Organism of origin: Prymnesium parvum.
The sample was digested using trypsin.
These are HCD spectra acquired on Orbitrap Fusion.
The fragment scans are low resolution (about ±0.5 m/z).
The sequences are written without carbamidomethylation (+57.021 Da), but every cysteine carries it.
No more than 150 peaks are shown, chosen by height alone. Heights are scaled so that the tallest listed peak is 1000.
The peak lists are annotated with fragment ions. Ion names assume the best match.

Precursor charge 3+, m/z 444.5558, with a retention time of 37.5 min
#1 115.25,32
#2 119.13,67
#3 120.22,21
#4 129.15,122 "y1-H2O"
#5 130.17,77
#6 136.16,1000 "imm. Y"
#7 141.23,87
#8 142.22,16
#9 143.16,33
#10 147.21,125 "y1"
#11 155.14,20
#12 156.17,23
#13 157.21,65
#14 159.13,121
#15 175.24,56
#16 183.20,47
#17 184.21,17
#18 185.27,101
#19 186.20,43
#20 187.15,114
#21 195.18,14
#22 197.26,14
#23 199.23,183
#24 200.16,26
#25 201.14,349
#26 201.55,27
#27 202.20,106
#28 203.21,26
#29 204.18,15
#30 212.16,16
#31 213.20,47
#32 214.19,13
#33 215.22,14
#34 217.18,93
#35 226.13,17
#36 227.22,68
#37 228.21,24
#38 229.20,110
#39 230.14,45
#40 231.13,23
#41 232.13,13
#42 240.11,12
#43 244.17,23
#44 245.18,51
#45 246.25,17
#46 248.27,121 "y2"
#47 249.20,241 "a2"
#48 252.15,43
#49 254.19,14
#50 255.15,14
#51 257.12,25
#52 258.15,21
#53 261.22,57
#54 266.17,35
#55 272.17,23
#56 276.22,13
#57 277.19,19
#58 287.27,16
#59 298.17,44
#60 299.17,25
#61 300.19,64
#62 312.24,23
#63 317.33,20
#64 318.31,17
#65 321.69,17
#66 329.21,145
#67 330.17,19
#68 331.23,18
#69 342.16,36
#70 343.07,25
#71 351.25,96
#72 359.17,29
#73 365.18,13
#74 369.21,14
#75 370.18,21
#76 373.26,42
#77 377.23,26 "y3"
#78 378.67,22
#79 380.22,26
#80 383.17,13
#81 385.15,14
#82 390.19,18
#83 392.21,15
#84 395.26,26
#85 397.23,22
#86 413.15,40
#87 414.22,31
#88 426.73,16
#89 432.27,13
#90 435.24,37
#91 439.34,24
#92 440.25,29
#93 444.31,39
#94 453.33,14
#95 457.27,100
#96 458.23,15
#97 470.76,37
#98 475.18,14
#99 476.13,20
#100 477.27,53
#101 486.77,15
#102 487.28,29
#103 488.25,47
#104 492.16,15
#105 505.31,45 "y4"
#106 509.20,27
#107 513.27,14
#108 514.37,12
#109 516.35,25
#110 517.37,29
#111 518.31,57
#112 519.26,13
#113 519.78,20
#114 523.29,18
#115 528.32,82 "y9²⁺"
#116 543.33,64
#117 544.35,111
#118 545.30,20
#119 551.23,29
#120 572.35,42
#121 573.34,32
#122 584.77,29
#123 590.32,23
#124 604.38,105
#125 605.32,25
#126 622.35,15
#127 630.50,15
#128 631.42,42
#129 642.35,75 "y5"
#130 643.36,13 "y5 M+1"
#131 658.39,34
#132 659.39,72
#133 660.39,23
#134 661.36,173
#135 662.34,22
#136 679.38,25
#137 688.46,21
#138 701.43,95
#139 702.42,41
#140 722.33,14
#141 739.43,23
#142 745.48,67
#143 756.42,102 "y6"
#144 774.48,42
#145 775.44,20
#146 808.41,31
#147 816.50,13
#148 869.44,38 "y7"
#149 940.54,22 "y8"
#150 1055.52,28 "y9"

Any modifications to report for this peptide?
No, there is none to report.

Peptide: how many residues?
The peptide has 11 residues.

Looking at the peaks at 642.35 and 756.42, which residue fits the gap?
gap=114.07; residue=asparagine (N); residue mass=114.04

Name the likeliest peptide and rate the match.
YLDALNHQETK
Reliability: confident

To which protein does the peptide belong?
hydroxymethylbilane synthase (AB1Y20_003797, A0AB34J8B4), residues 260 to 270.

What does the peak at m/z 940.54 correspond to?
Peak at m/z 940.54, assigned y8: the last 8 residues (ALNHQETK), charge 1+.

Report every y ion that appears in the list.
y1, y2, y3, y4, y5, y6, y7, y8 and y9.